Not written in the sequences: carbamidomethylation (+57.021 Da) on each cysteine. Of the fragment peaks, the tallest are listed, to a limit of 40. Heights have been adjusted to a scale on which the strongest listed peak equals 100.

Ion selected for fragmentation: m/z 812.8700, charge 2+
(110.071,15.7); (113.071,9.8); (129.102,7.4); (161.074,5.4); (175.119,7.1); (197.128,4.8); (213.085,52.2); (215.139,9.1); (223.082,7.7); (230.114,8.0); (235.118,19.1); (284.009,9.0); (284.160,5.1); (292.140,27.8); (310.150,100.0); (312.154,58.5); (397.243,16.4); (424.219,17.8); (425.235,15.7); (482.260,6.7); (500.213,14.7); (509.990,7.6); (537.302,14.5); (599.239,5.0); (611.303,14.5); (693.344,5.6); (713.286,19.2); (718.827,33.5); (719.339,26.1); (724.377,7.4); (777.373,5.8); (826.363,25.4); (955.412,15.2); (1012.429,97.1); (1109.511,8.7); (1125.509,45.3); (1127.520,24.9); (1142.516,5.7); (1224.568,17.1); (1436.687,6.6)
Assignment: GMPDVLGELNSSDPHG
ID confidence: good, 90%
PTMs: none
Share of listed intensity explained: 74%
Cleavages seen: 9 of 15
Protein's organism: Homo sapiens
Observed mass: 1623.725 Da
Stretches of unproven order: G1-M2, P3-D4, S11-D13, P14-G16
Peak identities:
110.071  imm H
161.074  a2
213.085  internal PD
235.118  internal PH
292.140  y3-H2O
310.150  y3
312.154  internal PDV
425.235  internal PDVL
482.260  internal PDVLG
500.213  b5
599.239  y6
611.303  internal PDVLGE
713.286  y7
718.827  y14++
826.363  y8
955.412  y9
1012.429  y10
1125.509  y11
1224.568  y12
1436.687  y14

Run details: The sample was taken from Homo sapiens. Tandem mass spectra were obtained by HCD.